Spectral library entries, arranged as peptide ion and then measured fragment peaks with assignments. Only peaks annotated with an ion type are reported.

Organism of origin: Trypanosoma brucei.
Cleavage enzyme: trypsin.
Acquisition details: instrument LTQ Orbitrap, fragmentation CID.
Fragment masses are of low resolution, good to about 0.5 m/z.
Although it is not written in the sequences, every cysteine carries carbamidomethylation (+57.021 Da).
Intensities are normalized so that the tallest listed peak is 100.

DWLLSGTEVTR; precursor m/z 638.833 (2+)
276.30 10 y(2)
284.00 10 b(2)-H2O
302.14 22 b(2)
415.09 27 b(3)
479.28 5 y(9)-H2O(2+)
488.35 12 y(9)(2+)
504.39 6 y(4)
528.23 34 b(4)
572.40 9 y(10)-H2O(2+)
581.42 9 y(10)(2+)
605.26 9 y(5)
615.17 37 b(5)
616.21 5 b(5) 13C
662.37 25 y(6)
663.27 8 y(6) 13C
749.42 100 y(7)
750.42 8 y(7) 13C
844.46 14 y(8)-H2O
862.46 38 y(8)
957.55 10 y(9)-H2O
975.57 27 y(9)
1102.51 10 b(10)
Est. probability: 0.99

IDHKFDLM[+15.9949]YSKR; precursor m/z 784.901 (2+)
476.14 3 b(4)-H2O
494.36 6 b(4)
602.59 8 y(9)(2+)
641.46 4 b(5)
662.13 15 y(10)-H2O(2+)
671.04 100 y(10)(2+)
700.41 3 y(5)
739.43 3 b(6)-NH3
756.41 10 b(6)
775.94 9 precursor-H2O(2+)
813.40 11 y(6)
814.58 4 y(6) 13C
928.52 10 y(7)
1075.47 22 y(8)
1076.49 8 y(8) 13C
1203.57 5 y(9)
Est. probability: 0.99

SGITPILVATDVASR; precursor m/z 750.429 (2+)
262.10 6 y(2)
359.17 10 b(4)
432.19 7 y(4)
547.48 26 y(5)
551.54 7 b(6)-H2O
562.32 7 y(11)-H2O(2+)
569.43 8 b(6)
571.44 15 y(11)(2+)
622.01 23 y(12)(2+)
648.34 23 y(6)
649.51 5 y(6) 13C
664.53 9 b(7)-H2O
682.48 13 b(7)
701.53 7 y(7)-H2O
719.36 51 y(7)
781.50 13 b(8)
801.57 5 y(8)-NH3
818.50 44 y(8)
852.38 12 b(9)
931.54 31 y(9)
932.51 9 y(9) 13C
935.55 5 b(10)-H2O
1123.62 11 y(11)-H2O
1141.60 100 y(11)
1142.72 20 y(11) 13C
1238.59 10 b(13)
Est. probability: 0.99

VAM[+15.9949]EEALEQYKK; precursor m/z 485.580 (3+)
171.06 4 b(2)
421.22 6 y(3)-NH3
452.80 18 y(11)(3+)
569.48 20 y(9)(2+)
642.86 100 y(10)(2+)
678.36 54 y(11)(2+)
Est. probability: 0.99